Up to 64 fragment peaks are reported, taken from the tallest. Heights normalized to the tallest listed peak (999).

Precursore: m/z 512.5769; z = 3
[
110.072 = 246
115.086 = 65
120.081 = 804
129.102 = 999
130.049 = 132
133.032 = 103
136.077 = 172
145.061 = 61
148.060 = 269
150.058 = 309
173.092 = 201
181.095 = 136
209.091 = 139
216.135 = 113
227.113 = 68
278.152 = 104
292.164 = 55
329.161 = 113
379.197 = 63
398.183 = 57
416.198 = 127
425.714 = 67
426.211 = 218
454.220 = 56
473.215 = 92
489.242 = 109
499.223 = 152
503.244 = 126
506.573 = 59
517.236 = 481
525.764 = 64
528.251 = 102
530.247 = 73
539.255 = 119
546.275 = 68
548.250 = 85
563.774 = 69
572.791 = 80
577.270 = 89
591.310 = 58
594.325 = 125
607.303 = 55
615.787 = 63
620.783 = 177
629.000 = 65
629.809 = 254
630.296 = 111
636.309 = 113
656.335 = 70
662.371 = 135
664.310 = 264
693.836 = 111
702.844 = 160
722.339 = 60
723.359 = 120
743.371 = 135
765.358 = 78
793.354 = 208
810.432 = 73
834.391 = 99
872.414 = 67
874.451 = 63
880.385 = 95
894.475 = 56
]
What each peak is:
150.058 y1 +M
278.152 y2 +K
528.251 y4 +SY
656.335 y5 +K
743.371 y6 +S
872.414 y7 +E
329.161 b3 +RGD
416.198 b4 +S
517.236 b5 +T
664.310 b6 +F
793.354 b7 +E
880.385 b8 +S
548.250 b10^2+ +KS
629.809 b11^2+ +Y
693.836 b12^2+ +K
398.183 b4-H2O
499.223 b5-H2O
539.255 b10-H2O^2+
620.783 b11-H2O^2+
489.242 a5
636.309 a6
765.358 a7
506.573 prec-H2O^3+
216.135 internal-SK
292.164 internal-YK
379.197 internal-KSY
120.081 F immonium
136.077 Y immonium
Best candidate: RGDSTFESKSYKM 99%
Monoisotopic mass: 1534.7086 Da | Source protein: Fibrinogen alpha chain (FGA, P02671) | Position in protein: 591-603 | Organism: Homo sapiens | Measured neutral mass: 1534.709 Da

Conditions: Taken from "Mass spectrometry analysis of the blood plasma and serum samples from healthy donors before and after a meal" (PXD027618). Species sampled: Homo sapiens. Experimental condition: material: blood serum; clinical group: healthy; extract: endogenous peptides (below 10 kDa ultrafiltrate, C18 desalted). The peptides were analyzed without enzymatic digestion. Instrument: Q Exactive HF.